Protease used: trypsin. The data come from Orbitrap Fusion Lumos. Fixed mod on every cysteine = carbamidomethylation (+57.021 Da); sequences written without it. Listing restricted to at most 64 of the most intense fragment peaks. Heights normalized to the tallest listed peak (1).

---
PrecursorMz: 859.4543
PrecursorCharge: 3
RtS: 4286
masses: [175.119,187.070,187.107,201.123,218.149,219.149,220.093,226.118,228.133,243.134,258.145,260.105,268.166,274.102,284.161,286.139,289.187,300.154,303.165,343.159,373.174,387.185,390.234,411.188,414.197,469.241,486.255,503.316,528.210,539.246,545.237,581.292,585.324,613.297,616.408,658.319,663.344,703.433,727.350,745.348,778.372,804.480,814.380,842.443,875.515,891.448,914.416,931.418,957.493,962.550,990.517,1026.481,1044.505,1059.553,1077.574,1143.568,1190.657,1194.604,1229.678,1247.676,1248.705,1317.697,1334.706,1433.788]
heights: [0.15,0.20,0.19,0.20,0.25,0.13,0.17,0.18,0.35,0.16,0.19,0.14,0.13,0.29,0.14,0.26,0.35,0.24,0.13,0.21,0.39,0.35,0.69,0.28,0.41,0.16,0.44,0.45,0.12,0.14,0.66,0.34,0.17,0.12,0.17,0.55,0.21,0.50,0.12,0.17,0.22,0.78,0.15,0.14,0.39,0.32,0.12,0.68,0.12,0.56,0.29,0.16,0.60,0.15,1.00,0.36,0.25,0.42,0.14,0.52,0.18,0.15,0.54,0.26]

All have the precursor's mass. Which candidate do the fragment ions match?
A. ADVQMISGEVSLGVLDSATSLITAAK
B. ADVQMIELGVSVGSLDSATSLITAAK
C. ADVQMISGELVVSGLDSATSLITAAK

C = ADVQMISGELVVSGLDSATSLITAAK.

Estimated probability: 99%
Matched peaks: {"y2": 218.149, "y3": 289.187, "y4": 390.234, "y5": 503.316, "y6": 616.408, "y7": 703.433, "y8": 804.480, "y9": 875.515, "y10": 962.550, "y11": 1077.574, "y12": 1190.657, "y13": 1247.676, "y14": 1334.706, "y15": 1433.788, "b2": 187.070, "b3": 286.139, "b4": 414.197, "b5": 545.237, "b6": 658.319, "b7": 745.348, "b9": 931.418, "b10": 1044.505, "b11": 1143.568, "y2-NH3": 201.123, "y4-NH3++": 187.107, "y11-H2O": 1059.553, "y13-H2O": 1229.678, "y14-NH3": 1317.697, "b5-NH3": 528.210, "b7-H2O": 727.350, "b10-H2O": 1026.481, "a3": 258.145, "int(VQ)": 228.133, "int(EL)": 243.134, "int(QM)": 260.105, "int(SGE)": 274.102, "int(GEL)": 300.154, "int(DVQ)": 343.159, "int(SGLD)": 373.174, "int(ISGE)": 387.185}